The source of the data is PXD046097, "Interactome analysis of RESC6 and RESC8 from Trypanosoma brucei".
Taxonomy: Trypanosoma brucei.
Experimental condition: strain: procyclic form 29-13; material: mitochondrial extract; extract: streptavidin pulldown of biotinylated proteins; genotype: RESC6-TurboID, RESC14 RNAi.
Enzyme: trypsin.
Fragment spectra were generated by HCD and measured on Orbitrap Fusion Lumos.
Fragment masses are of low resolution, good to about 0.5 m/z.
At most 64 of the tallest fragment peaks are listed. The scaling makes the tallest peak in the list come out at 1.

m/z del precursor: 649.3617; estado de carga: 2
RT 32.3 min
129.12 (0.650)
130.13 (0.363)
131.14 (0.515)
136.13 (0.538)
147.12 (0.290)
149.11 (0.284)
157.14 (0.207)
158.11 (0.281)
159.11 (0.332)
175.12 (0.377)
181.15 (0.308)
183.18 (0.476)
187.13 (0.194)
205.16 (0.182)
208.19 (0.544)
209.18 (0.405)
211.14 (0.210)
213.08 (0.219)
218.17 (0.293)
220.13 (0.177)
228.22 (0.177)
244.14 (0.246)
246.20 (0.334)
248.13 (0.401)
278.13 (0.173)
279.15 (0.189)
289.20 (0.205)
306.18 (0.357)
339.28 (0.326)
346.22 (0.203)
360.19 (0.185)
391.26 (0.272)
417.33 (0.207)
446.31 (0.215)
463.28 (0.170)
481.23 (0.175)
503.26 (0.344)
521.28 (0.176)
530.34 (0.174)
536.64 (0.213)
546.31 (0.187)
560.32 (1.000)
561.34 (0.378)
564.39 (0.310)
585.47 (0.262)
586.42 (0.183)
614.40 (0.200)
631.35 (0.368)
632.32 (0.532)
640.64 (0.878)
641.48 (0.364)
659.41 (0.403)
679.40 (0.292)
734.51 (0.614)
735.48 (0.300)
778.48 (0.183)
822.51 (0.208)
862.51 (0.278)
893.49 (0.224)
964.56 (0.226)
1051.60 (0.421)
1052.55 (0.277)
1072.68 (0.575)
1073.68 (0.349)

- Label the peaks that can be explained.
  147.12: y1 +K | 218.17: y2 +A | 289.20: y3 +A | 360.19: y4 +A | 560.32: y6 +SL | 734.51: y8 +SS | 862.51: y9 +Q | 1072.68: y11 +PL | 585.47: y12²⁺ +P | 564.39: b5 | 129.12: y1-H2O | 208.19: b2-H2O | 306.18: b3-NH3 | 546.31: b5-H2O | 640.64: p-H2O²⁺ | 561.34: y6 M+1 | 735.48: y8 M+1 | 1073.68: y11 M+1

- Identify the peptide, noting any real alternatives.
  #1 QPPLQSSSLAAAK (high, 99%)

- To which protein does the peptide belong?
  RNA editing complex protein MP67 (Tb10.70.1750, Q38B71), residues 393 to 405.

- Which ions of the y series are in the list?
  y1, y2, y3, y4, y6, y8, y9, y11 and y12.

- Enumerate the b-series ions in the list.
  b5.